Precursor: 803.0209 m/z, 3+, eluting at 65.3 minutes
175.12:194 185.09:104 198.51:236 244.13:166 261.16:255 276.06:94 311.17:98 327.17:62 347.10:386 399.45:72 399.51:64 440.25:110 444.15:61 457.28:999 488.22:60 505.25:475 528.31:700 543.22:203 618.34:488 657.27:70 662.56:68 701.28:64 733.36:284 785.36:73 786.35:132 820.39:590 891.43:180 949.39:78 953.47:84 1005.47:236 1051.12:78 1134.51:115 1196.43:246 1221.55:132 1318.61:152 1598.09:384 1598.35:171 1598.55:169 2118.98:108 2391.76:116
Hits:
1) SGVTSMEFYSPSENASDIGSWR 99%
PTMs: none; Elemental formula: C103H151N27O38S; Theoretical neutral mass: 2406.0434 Da; Precursor error: -1.1 ppm; Intensity explained: 37%; Cleavages seen: 11 of 21; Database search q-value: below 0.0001
Marked peaks: 175.12 [y1] | 505.25 [y4] | 618.34 [y5] | 733.36 [y6] | 820.39 [y7] | 891.43 [y8] | 1005.47 [y9] | 1134.51 [y10] | 1221.55 [y11] | 1318.61 [y12] | 244.13 [b3] | 488.22 [y4-NH3] | 327.17 [b4-H2O]

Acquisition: The sample material stems from Schistosoma mansoni. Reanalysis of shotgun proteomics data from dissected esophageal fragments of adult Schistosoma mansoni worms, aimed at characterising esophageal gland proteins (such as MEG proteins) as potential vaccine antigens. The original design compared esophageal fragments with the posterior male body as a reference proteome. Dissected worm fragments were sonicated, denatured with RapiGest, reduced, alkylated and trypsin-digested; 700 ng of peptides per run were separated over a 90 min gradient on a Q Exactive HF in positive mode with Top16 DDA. Conditions of this sample: material: esophageal fragment of adult worm; time: adult, 45 days after mouse infection. Proteins were proteolysed with trypsin. The instrument was Q Exactive HF.